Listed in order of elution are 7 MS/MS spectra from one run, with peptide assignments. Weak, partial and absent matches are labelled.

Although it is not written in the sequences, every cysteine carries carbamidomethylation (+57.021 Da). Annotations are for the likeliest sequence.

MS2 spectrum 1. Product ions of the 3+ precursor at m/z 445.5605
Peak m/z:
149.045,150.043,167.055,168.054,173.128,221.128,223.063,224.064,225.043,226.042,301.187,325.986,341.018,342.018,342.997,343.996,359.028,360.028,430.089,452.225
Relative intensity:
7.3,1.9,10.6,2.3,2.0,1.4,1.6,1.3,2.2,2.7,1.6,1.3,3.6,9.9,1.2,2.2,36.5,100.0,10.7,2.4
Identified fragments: y3 at 452.23
Top hit: AMVHAPYIYNR
Estimated probability: 0.60

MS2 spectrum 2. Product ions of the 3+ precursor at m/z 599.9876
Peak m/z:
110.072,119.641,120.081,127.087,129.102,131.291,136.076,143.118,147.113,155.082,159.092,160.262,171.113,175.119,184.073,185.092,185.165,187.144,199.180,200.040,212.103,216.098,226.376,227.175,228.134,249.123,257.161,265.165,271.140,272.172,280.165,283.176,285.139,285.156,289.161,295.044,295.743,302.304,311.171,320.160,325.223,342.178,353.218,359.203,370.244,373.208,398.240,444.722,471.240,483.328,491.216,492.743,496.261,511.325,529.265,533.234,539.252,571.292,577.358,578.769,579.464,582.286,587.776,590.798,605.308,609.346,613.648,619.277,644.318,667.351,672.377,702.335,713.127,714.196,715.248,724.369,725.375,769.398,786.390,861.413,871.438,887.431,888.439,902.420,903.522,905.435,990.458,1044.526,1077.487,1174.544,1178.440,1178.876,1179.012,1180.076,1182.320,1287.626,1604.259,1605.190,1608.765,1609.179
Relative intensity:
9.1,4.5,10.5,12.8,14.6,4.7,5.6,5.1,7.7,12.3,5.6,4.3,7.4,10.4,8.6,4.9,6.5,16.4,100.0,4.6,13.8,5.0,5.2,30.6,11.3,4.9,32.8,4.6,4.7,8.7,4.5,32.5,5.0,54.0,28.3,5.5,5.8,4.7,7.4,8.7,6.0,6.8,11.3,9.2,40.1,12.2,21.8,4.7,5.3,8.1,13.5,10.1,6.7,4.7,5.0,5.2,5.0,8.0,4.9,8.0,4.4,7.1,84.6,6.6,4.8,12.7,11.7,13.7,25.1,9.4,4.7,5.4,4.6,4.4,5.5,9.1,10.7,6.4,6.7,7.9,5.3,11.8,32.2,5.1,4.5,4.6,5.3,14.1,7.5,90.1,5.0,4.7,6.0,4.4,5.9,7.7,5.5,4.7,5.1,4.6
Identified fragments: y1 at 175.12 | y3 at 289.16 | y5 at 491.22 | y6 at 619.28 | y7 at 861.41 | y8 at 990.46 | y9 at 1077.49 | y9++ at 539.25 | y10 at 1174.54 | y10++ at 587.78 | y11 at 1287.63 | y11++ at 644.32 | y15++ at 786.39 | b2 at 227.18 | b5 at 398.24 | b6 at 511.33 | y10-H2O++ at 578.77 | a2 at 199.18 | a5 at 370.24 | a6 at 483.33 | internal-LGG at 228.13 | internal-LGGG at 285.16
Top hit: LLGGGLLPSEK[GG]QSDGGR
Estimated probability: 0.99
Mods: a diglycine remnant of ubiquitin on K11 | Formula: C75H128N24O27 | Protein match: Uncharacterized protein (A0A0F7SQ46)

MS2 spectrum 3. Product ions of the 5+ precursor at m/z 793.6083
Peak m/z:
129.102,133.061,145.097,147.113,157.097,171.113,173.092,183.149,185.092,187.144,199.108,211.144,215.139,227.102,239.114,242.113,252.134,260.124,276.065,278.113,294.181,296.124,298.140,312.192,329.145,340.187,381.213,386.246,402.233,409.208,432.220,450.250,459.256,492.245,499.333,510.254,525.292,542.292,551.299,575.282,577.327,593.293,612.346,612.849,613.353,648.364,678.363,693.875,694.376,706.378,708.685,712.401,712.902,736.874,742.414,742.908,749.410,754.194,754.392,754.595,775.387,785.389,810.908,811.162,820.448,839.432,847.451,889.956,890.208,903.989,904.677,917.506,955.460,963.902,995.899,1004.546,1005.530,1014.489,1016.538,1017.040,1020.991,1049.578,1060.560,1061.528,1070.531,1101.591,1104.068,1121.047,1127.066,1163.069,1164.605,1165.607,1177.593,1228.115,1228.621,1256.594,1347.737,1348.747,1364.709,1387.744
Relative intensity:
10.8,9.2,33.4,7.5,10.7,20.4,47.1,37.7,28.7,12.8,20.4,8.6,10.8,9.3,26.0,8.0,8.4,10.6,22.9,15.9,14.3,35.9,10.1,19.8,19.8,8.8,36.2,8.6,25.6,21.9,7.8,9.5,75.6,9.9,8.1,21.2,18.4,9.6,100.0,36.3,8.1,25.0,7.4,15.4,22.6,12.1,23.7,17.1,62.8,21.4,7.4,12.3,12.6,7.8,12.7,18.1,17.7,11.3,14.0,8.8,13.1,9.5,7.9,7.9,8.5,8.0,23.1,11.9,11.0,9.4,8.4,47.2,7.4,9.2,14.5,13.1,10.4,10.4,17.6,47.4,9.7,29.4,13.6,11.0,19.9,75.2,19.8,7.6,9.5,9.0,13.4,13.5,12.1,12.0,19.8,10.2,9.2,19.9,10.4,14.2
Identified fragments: y1 at 147.11 | y5 at 577.33 | y6 at 648.36 | y7 at 749.41 | y8 at 820.45 | y9 at 917.51 | y9++ at 459.26 | y10 at 1004.55 | y11 at 1101.59 | y11++ at 551.30 | y14++ at 693.88 | y15++ at 742.41 | b3 at 296.12 | b4 at 409.21 | b5 at 510.25 | y1-H2O at 129.10 | y9-H2O++ at 450.25 | y11-H2O++ at 542.29 | b3-H2O at 278.11 | b5-H2O at 492.25 | b6-H2O at 593.29 | b7-H2O at 706.38 | a4 at 381.21 | internal-PIT-H2O at 294.18 | internal-PIT at 312.19
Top hit: [Gln->pyro-Glu]-QSPITTLVESDNK[GG]EKNADKPSTPATLPSPATASTNKK
Estimated probability: 0.40
Next best: [Gln->pyro-Glu]-QSPITTLVESDNKEK[GG]NADKPSTPATLPSPATASTNKK - 0.35; [Gln->pyro-Glu]-QSPITTLVESDNKEKNADK[GG]PSTPATLPSPATASTNKK - 0.20
Localization is not certain.
Protein match: Multidrug resistance-associated abc transporter (A0A0F7SL25)
Likely co-fragmented peptide: TASSPEITGAVSIDPTAQIHPSAK (3+), giving b2 at 173.09 | b3 at 260.12 | y4 at 402.23 | y10 at 1049.58 | y11 at 1164.61 | y13 at 1364.71

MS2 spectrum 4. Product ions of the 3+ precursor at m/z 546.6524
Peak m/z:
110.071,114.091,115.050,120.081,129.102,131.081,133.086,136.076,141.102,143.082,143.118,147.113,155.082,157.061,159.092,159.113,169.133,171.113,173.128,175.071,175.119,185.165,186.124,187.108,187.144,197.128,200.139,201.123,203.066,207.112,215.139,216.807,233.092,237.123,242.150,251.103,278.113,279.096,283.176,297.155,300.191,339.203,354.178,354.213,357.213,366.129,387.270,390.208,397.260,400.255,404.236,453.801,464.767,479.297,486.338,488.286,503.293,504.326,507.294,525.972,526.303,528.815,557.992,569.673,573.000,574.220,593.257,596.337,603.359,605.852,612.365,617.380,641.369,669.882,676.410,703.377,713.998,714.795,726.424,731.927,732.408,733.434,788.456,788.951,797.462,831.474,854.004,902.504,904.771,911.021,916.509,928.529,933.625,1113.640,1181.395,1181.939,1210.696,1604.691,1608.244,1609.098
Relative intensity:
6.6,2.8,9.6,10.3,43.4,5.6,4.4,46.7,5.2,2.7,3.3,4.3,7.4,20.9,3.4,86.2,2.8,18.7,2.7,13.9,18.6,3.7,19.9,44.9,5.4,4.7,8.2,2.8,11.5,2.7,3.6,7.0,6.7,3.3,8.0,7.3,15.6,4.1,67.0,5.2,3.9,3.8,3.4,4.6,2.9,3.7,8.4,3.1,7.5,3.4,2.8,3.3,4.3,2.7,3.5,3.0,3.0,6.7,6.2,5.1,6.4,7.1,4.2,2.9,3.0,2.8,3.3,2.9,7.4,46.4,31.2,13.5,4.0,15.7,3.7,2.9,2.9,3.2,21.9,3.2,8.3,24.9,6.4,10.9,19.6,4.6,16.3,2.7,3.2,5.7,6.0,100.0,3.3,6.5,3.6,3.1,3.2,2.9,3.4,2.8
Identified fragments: y1 at 175.12 | y3 at 387.27 | y4 at 486.34 | y5 at 617.38 | y6 at 732.41 | y7 at 831.47 | y8 at 928.53 | y8++ at 464.77 | y9++ at 528.82 | y10 at 1113.64 | y11 at 1210.70 | y11++ at 605.85 | y12++ at 641.37 | y13++ at 669.88 | y14++ at 726.42 | b2 at 187.11 | b3 at 300.19 | b4 at 357.21 | b9++ at 404.24 | b4-H2O at 339.20 | b6-H2O at 507.29 | a2 at 159.11 | internal-LGA at 242.15 | internal-PGK at 283.18 | internal-APGK at 354.21 | internal-PGKPV at 479.30
Top hit: SVLGAPGKPVDMVIVR
Estimated probability: 0.99
Mods: none | Formula: C73H128N20O20S | Protein match: Mitochondrial nad-homo-isocitrate dehydrogenase (A0A0F7SF13)

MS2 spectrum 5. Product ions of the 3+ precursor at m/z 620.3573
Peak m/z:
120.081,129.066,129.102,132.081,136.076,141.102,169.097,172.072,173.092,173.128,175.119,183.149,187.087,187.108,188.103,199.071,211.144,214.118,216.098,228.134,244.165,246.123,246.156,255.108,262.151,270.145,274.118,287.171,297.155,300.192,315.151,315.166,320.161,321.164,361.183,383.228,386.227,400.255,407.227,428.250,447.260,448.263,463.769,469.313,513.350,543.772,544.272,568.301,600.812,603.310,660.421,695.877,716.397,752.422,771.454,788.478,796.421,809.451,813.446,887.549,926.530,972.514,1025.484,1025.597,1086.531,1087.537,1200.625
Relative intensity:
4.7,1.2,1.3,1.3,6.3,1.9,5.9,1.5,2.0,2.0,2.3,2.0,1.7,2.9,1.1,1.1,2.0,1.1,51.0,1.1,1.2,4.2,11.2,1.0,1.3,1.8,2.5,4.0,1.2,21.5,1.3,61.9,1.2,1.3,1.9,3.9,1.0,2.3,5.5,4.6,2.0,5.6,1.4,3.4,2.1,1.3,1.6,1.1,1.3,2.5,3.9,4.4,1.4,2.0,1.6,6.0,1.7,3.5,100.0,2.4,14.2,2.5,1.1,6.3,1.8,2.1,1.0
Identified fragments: y2 at 244.17 | y4 at 513.35 | y5 at 660.42 | y6 at 788.48 | y7 at 887.55 | y12++ at 695.88 | y13++ at 752.42 | b3 at 469.31 | b7 at 809.45 | b8 at 972.51 | y1-H2O at 129.10 | y6-NH3 at 771.45 | y6-NH3++ at 386.23 | immonium F at 120.08 | immonium Y at 136.08
Top hit: K[GG]LIPDGAYVQFIRPK
Estimated probability: 0.90
Mods: a diglycine remnant of ubiquitin on K1 | Formula: C87H139N23O22 | Protein match: 60s ribosomal protein l10 (A0A0F7SYR7)
Likely co-fragmented peptide: TNVIPIIEDAR (2+), giving y1 at 175.12 | b2 at 216.10 | y2 at 246.16 | b3 at 315.17 | y3 at 361.18 | b4 at 428.25 | y5 at 603.31 | y6 at 716.40 | y7 at 813.45 | y8 at 926.53 | y9 at 1025.60

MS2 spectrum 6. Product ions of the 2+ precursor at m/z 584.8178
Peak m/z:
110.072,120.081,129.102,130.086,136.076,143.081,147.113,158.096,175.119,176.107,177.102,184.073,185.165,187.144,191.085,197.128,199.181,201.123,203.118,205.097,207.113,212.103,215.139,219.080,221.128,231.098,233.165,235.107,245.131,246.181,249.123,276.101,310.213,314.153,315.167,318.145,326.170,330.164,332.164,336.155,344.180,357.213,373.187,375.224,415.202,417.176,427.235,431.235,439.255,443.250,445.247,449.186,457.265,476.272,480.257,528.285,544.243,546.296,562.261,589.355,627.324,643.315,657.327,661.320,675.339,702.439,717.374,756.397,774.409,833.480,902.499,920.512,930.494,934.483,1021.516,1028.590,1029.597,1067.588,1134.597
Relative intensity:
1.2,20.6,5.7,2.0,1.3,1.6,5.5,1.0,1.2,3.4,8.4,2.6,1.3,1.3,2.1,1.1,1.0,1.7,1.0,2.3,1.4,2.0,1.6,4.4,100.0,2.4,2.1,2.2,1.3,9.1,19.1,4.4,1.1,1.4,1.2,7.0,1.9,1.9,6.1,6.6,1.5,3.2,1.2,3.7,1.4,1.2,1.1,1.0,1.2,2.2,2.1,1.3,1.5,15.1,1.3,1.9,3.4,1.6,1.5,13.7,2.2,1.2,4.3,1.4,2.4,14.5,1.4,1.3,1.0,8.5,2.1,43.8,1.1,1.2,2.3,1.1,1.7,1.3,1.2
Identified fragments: y1 at 147.11 | y2 at 246.18 | y3 at 375.22 | y4 at 476.27 | y5 at 589.36 | y6 at 702.44 | y7 at 833.48 | y8 at 920.51 | y9 at 1067.59 | b2 at 249.12 | b3 at 336.16 | y1-H2O at 129.10 | y1-NH3 at 130.09 | y3-H2O at 357.21 | y8-H2O at 902.50 | b3-H2O at 318.15 | b4-H2O at 449.19 | a2 at 221.13 | internal-IT-CO at 187.14 | internal-SM-CO at 191.09 | internal-IT-H2O at 197.13 | internal-FS-CO at 207.11 | internal-IT at 215.14 | internal-SM at 219.08 | internal-TE at 231.10 | internal-FS at 235.11 | internal-ML at 245.13 | internal-SML-H2O at 314.15 | internal-ITE-H2O at 326.17 | internal-TEV at 330.16 | internal-SML at 332.16 | internal-ITE at 344.18 | internal-ITEV at 443.25 | internal-SMLI at 445.25 | internal-LITE at 457.27 | immonium F at 120.08
Top hit: TFSMLITEVK
Estimated probability: 0.99
Mods: none | Formula: C53H89N11O16S | Protein match: Puromycin-sensitive aminopeptidase and related aminopeptidases (A0A0F7SL58)

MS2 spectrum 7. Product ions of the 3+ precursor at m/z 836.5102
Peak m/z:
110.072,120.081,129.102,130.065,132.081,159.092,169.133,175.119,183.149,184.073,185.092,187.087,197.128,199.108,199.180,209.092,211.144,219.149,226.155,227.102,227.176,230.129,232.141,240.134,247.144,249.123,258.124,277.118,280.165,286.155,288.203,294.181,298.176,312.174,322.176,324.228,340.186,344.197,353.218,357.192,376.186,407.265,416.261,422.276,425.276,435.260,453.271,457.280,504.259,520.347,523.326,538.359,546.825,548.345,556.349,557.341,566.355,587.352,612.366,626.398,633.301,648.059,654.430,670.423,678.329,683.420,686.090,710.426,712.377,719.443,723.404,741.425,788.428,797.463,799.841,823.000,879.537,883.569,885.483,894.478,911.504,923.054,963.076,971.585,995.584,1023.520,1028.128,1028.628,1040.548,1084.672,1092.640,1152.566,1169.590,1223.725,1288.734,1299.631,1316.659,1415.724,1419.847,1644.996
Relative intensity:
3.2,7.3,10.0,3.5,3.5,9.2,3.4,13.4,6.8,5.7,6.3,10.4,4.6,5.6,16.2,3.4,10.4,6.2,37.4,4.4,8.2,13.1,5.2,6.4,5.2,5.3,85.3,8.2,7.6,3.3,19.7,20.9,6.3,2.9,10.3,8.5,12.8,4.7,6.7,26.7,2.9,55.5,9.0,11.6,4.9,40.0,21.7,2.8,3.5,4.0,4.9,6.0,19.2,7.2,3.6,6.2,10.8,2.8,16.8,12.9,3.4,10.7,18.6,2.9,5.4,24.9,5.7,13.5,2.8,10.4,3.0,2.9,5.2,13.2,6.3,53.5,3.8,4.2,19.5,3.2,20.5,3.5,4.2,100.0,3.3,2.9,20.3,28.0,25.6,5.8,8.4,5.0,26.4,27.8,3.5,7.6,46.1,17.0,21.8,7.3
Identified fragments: y1 at 175.12 | y2 at 232.14 | y6 at 654.43 | y8 at 883.57 | y11 at 1223.73 | y11++ at 612.37 | y13 at 1419.85 | y13++ at 710.43 | y15 at 1645.00 | y15++ at 823.00 | y16++ at 879.54 | y17++ at 923.05 | y18++ at 971.59 | y19++ at 1028.13 | y20++ at 1084.67 | b2 at 227.10 | b3 at 340.19 | b4 at 453.27 | b5 at 566.36 | y18-NH3++ at 963.08 | b2-H2O at 209.09 | b3-H2O at 322.18 | b4-H2O at 435.26 | b5-H2O at 548.35 | a2 at 199.11 | a4 at 425.28 | a5 at 538.36 | internal-IPS-H2O at 280.17 | internal-PVP at 294.18 | internal-IPS at 298.18 | internal-PII at 324.23 | internal-PKPV at 422.28 | internal-PSIPK at 523.33 | immonium W at 159.09 | y19++ M+1 at 1028.63
Top hit: EPIIIPSIPKPVPGWTKPIVIGR
Estimated probability: 0.99
Mods: none | Formula: C121H199N29O28 | Protein match: isocitrate dehydrogenase (NADP(+)) (A0A0F7SID6)
Likely co-fragmented peptide: AWVFEENNGPLQLR (2+), giving b2 at 258.12 | y2 at 288.20 | b3 at 357.19 | y3 at 416.26 | b4 at 504.26 | y5 at 626.40 | b5 at 633.30 | y6 at 683.42 | y7 at 797.46 | y8 at 911.50 | y9 at 1040.55 | y10 at 1169.59 | y11 at 1316.66 | y12 at 1415.72

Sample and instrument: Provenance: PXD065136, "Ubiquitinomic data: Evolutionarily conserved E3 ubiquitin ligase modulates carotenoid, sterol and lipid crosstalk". The sample derives from Phaffia rhodozyma. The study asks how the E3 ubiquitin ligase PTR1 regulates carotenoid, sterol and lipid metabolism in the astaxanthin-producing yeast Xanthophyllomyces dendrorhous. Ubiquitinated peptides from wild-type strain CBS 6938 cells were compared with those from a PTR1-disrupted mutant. Experimental condition: strain: CBS 6938; genotype: wild type; material: cells; time: 12 h culture; extract: K-ε-GG ubiquitin remnant peptide enrichment. Enzyme used for proteolysis: trypsin. Peptides were fragmented with HCD and the spectra were recorded on Q Exactive HF-X.